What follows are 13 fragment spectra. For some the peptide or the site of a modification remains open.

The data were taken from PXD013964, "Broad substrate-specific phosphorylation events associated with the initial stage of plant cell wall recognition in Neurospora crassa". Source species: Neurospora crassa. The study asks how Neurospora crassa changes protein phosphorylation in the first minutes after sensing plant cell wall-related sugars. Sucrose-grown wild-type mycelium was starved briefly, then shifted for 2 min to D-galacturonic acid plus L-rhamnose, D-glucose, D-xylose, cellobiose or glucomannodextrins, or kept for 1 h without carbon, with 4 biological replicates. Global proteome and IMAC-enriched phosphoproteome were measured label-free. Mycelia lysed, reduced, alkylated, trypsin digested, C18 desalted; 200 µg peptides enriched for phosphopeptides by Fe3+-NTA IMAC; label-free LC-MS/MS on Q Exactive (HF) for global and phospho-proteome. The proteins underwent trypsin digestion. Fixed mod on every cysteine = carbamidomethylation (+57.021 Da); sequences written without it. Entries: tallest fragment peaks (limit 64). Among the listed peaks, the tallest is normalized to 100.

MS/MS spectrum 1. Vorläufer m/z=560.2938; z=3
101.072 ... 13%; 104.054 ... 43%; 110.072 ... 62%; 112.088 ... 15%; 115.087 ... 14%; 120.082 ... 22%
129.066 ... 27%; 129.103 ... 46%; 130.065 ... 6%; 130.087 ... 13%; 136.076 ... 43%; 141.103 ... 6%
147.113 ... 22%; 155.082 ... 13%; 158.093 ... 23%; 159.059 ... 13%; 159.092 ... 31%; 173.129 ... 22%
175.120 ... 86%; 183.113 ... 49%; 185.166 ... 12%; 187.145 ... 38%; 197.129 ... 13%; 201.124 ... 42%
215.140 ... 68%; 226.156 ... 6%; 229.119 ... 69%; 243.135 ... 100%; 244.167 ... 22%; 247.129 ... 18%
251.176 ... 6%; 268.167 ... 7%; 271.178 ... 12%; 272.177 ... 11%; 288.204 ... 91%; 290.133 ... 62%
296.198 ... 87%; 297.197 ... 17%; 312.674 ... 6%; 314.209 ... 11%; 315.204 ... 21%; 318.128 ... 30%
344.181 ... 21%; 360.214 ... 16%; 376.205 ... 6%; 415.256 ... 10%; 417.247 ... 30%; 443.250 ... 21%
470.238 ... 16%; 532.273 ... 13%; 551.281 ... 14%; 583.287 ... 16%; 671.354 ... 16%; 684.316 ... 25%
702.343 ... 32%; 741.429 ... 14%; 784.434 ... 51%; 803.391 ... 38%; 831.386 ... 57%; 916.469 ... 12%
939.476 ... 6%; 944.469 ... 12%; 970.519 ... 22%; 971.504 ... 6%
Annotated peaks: no assignments
Shortlist: no reliable match
Observed mass: 1677.860 Da

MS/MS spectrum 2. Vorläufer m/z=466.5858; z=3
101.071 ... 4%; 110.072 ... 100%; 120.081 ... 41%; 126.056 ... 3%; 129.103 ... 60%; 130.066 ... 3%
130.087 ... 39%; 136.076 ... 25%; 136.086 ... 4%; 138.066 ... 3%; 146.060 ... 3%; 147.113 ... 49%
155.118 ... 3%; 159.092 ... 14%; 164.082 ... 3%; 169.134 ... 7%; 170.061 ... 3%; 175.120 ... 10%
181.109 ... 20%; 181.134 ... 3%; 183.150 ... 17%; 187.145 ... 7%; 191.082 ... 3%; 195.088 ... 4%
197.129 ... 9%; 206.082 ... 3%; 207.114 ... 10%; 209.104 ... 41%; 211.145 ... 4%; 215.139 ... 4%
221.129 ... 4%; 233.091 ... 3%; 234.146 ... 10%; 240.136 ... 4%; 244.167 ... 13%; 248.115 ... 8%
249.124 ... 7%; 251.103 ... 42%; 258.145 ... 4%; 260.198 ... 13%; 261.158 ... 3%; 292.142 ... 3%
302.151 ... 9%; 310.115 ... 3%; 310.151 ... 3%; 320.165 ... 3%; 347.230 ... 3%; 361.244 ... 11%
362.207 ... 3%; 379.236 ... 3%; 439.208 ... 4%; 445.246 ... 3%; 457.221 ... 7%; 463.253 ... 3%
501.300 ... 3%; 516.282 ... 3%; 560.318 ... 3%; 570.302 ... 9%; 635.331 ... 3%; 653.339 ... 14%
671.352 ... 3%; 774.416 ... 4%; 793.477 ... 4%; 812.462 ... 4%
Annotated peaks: no assignments
Shortlist: unidentified
Observed mass: 1396.736 Da

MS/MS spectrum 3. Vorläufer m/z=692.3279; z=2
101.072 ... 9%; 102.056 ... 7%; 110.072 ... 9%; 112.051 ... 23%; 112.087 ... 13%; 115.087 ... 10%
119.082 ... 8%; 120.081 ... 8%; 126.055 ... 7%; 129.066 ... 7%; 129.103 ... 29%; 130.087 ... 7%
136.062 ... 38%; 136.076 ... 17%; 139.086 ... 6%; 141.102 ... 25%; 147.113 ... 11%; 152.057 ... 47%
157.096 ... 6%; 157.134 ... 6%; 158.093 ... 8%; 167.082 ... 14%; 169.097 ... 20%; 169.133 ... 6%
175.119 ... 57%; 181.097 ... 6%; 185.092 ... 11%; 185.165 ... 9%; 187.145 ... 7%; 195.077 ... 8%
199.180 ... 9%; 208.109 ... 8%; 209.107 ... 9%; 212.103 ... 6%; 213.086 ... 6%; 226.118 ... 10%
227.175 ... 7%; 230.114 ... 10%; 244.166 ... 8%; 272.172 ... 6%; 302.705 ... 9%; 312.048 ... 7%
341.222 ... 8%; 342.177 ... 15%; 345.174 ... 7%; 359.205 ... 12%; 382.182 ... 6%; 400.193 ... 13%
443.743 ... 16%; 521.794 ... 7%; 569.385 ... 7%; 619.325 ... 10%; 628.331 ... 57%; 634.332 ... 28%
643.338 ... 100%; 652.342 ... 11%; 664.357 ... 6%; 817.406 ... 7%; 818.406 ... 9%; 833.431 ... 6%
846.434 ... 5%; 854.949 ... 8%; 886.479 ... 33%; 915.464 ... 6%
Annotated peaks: no assignments
Shortlist: no confident match
Observed mass: 1382.641 Da

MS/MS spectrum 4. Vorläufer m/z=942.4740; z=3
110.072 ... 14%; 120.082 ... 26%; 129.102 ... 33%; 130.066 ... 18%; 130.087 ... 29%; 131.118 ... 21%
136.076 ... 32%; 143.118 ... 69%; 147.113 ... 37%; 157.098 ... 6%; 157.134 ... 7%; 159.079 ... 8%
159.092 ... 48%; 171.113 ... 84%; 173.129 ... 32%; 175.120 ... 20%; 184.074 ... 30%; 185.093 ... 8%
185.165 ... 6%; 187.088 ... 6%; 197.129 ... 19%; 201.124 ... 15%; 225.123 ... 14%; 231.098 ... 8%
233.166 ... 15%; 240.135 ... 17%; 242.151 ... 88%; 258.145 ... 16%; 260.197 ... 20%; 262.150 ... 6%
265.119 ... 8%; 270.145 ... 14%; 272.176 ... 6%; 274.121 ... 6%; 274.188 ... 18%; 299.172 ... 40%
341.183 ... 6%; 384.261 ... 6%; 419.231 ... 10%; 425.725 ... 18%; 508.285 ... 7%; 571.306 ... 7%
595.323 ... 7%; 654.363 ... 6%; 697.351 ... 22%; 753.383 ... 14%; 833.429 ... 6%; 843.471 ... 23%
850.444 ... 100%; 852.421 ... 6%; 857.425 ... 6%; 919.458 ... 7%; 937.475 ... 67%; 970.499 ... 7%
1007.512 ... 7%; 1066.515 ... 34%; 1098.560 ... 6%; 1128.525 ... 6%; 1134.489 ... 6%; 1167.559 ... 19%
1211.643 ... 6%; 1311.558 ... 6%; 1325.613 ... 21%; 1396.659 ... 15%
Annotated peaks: no assignments
Shortlist: no confident match
Observed mass: 2824.400 Da

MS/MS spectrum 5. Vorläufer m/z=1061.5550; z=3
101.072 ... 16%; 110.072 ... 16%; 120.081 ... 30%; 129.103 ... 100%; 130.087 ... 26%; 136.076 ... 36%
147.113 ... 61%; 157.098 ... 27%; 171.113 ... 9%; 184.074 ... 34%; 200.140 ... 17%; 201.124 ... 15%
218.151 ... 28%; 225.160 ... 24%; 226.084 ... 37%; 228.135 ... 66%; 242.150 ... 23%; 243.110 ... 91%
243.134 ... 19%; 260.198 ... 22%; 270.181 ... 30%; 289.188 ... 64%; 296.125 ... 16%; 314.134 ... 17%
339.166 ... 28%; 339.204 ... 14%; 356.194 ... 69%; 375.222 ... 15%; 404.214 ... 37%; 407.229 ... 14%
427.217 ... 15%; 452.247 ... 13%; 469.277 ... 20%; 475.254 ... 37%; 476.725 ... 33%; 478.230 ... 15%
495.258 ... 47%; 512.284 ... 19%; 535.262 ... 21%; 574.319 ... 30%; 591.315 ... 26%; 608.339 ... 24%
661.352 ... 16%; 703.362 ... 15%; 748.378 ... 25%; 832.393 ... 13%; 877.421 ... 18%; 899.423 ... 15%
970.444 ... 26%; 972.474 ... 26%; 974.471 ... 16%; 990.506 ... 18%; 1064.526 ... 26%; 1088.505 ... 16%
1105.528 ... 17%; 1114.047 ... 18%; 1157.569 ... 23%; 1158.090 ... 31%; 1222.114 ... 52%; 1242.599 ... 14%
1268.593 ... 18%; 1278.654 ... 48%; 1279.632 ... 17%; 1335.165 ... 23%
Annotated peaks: no assignments
Shortlist: unknown
Observed mass: 3181.643 Da

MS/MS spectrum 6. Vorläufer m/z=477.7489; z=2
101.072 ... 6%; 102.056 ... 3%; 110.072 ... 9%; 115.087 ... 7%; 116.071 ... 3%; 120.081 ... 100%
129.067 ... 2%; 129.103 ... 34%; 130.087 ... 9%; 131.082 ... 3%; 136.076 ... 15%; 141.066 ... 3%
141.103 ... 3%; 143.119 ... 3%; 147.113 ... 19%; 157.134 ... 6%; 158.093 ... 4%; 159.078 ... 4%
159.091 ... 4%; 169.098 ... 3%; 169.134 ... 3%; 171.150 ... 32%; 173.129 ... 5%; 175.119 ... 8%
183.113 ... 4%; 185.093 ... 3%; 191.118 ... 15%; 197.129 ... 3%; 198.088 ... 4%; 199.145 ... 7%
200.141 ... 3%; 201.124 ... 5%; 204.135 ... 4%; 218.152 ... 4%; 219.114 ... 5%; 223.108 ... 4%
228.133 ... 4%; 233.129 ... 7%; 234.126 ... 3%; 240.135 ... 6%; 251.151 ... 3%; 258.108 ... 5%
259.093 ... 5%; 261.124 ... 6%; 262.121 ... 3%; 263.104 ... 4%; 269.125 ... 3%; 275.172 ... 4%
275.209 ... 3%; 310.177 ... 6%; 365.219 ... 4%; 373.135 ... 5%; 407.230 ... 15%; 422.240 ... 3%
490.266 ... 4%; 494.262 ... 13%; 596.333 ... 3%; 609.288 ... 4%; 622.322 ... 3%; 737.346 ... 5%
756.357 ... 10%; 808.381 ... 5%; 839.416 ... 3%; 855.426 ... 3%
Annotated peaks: 120.081 Imm-F, 129.103 y1-H2O, 147.113 y1, 130.087 y1-NH3, 240.135 b3-H2O, 173.129 a2, 737.346 b8, 808.381 b9, 201.124 b2, 183.113 b2-H2O, 218.152 y2, 365.219 y3, 200.141 y2-H2O
Shortlist:
#1 TVGSSSAFAK (45%)
Observed mass: 953.483 Da

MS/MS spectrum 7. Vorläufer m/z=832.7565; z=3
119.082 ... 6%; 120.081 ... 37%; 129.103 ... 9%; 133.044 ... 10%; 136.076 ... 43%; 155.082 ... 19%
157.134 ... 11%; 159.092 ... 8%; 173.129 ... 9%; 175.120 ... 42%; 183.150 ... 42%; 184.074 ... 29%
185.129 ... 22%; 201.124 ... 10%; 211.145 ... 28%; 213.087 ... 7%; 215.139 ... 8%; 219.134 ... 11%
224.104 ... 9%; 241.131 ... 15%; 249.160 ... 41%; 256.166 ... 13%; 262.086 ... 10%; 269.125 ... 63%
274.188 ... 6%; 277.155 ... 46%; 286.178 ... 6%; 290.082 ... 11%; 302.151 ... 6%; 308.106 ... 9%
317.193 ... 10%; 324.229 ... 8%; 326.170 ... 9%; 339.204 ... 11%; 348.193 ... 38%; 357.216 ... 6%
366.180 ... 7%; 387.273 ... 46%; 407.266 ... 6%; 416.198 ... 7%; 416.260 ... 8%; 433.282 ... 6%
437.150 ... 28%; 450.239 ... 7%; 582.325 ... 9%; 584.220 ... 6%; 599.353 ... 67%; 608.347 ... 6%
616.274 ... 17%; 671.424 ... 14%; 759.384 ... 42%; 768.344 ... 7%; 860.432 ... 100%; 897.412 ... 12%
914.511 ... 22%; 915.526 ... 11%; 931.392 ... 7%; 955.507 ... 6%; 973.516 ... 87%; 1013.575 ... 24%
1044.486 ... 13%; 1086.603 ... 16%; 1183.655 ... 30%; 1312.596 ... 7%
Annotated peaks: no assignments
Shortlist: unidentified
Observed mass: 2495.248 Da

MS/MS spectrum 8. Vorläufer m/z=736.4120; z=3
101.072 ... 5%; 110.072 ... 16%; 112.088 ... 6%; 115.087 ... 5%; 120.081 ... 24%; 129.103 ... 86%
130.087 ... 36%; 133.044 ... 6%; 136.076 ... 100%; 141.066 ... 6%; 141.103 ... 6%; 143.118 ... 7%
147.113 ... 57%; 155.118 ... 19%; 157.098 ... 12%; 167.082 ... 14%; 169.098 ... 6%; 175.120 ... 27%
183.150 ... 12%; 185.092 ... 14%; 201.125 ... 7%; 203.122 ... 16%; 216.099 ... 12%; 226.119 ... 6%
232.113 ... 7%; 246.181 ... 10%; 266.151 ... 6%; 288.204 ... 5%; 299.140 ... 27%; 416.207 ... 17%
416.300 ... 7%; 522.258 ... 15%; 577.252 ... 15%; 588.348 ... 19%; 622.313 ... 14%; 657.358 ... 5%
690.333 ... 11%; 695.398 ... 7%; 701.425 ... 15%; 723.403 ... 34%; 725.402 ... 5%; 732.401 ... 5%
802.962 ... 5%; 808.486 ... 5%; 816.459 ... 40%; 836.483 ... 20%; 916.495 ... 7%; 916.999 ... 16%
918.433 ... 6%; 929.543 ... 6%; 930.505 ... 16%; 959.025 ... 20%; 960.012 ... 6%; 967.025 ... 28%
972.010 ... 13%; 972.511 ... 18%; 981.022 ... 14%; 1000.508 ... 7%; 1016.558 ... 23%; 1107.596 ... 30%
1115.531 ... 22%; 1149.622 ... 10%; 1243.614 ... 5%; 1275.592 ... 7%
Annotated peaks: no assignments
Shortlist: unidentified
Observed mass: 2206.214 Da

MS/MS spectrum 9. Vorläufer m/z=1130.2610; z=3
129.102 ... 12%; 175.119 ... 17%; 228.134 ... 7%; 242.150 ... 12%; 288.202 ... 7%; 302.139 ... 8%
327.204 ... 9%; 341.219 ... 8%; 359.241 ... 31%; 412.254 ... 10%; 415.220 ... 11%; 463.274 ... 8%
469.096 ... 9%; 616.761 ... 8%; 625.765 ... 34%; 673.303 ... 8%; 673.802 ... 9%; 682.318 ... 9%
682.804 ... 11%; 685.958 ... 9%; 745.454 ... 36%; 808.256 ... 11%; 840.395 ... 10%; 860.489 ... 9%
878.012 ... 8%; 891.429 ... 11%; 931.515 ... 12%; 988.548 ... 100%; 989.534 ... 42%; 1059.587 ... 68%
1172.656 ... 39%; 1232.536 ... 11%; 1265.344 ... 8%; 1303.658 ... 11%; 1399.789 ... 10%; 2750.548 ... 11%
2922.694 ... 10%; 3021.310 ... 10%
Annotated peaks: 988.548 y10, 1059.587 y11, 1172.656 y12, 745.454 y7, 625.765 b11++, 359.241 y3, 175.119 y1, 931.515 y9, 242.150 int(QI), 1232.536 b11-H2O, 415.220 int(ISDV), 412.254 int(NLLA), 1399.789 y14, 682.318 b12++, 860.489 y8, 327.204 int(LVN), 673.802 b12-NH3++, 341.219 int(NLL), 616.761 b11-H2O++, 673.303 b12-H2O++, 288.202 y2, 228.134 int(NL)
Shortlist:
#1 ESHPDLVDDNQIISDVLVNLLAGADTTAIALR (90%)
Calculated mass: 3387.7522 Da
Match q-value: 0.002
From protein: Benzoate 4-monooxygenase cytochrome P450 (NCU06327, V5IQ66)
Protein positions: 304-335
Observed mass: 3387.761 Da

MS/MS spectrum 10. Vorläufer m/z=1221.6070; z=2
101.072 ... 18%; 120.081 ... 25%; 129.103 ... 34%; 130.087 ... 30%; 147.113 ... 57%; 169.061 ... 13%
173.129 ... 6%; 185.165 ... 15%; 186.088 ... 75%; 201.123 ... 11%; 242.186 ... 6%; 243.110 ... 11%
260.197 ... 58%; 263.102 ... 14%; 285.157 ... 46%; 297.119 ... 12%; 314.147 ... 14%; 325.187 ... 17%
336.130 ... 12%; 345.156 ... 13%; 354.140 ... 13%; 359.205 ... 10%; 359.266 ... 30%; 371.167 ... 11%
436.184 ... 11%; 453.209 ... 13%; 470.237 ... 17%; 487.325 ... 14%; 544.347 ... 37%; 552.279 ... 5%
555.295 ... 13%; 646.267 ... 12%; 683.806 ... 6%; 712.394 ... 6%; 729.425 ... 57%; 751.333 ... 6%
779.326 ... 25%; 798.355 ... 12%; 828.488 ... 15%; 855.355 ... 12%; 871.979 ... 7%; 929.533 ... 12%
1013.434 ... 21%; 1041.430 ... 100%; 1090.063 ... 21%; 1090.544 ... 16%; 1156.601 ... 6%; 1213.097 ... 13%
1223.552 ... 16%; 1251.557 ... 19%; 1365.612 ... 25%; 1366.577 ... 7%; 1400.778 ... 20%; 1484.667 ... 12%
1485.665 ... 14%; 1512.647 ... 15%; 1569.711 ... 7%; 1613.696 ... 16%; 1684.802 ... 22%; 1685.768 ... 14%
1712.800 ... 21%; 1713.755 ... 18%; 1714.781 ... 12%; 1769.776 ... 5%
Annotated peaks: no assignments
Shortlist: no reliable match
Observed mass: 2441.199 Da

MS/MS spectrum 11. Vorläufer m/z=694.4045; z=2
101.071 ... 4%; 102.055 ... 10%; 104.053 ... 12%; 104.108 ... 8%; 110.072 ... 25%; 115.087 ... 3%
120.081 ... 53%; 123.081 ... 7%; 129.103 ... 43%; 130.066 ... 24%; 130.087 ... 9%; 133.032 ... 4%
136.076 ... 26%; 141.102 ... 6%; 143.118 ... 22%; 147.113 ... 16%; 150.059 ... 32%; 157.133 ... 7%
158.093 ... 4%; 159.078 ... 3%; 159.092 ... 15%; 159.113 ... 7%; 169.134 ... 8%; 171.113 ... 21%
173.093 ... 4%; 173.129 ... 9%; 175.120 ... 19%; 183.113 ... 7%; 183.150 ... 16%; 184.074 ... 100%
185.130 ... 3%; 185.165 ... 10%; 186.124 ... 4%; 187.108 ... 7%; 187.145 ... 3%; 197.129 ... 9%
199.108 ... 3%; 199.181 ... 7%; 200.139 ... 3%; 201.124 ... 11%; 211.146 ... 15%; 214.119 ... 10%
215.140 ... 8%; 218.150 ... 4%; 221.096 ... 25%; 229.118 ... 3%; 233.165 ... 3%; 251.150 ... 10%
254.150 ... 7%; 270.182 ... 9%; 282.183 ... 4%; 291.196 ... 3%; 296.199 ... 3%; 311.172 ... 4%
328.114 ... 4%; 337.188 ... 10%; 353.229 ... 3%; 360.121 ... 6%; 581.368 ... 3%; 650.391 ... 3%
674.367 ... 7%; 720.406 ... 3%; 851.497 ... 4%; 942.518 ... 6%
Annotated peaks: no assignments
Shortlist: unidentified
Observed mass: 1386.794 Da

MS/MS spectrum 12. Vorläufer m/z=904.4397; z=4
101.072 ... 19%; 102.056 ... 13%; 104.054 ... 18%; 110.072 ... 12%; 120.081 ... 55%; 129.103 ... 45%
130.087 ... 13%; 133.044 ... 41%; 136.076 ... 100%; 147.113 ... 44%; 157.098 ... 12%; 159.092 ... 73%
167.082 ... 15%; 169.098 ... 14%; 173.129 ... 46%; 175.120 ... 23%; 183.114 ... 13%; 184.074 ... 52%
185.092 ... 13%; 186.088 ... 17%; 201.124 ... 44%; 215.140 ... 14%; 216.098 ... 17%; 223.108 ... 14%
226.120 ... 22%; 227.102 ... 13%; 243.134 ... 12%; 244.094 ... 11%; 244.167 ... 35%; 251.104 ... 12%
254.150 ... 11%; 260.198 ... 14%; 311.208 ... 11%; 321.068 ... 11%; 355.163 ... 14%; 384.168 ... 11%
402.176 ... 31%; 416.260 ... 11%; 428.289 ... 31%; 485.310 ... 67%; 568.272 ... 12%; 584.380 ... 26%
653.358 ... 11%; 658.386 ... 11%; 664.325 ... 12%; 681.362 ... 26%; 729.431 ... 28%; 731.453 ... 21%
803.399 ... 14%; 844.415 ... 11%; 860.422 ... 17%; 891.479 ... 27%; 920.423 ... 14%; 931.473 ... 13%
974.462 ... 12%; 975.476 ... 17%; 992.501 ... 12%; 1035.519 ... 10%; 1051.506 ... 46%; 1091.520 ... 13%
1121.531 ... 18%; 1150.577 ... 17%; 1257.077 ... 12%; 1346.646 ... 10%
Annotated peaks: no assignments
Shortlist: no peptide assigned
Observed mass: 3613.730 Da

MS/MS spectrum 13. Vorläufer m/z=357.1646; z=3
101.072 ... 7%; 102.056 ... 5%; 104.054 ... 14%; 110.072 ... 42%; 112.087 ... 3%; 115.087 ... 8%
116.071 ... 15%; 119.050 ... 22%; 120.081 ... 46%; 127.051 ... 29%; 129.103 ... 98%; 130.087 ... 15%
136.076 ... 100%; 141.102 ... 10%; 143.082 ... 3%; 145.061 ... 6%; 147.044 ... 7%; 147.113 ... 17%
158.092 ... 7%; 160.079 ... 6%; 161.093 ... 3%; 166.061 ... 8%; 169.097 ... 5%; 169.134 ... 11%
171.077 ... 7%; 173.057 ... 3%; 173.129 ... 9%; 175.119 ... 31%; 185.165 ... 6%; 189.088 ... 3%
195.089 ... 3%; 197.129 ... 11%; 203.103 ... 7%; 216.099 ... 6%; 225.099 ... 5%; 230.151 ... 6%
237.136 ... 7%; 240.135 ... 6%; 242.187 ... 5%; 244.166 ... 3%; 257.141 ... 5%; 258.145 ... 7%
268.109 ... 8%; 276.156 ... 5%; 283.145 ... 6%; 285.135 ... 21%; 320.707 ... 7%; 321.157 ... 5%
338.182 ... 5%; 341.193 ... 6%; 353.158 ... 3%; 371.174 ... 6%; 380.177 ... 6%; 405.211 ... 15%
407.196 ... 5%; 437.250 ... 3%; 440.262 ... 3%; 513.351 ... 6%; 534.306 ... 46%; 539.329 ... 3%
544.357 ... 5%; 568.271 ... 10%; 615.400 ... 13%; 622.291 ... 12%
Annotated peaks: 136.076 Imm-Y, 129.103 y1-H2O, 120.081 Imm-F, 110.072 Imm-H, 147.113 y1, 130.087 y1-NH3, 104.054 Imm-M, 622.291 y5, 258.145 y2-H2O, 101.072 Imm-Q, 371.174 y6-H2O++, 380.177 y6++, 283.145 a2, 102.056 Imm-E, 276.156 y2, 407.196 y3, 353.158 int(HSQ)
Shortlist:
#1 YFHSQMEK (85%)
Calculated mass: 1068.4699 Da
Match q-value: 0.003
From protein: V-type proton ATPase subunit a (vph-1, Q01290)
Protein positions: 71-78
Observed mass: 1068.472 Da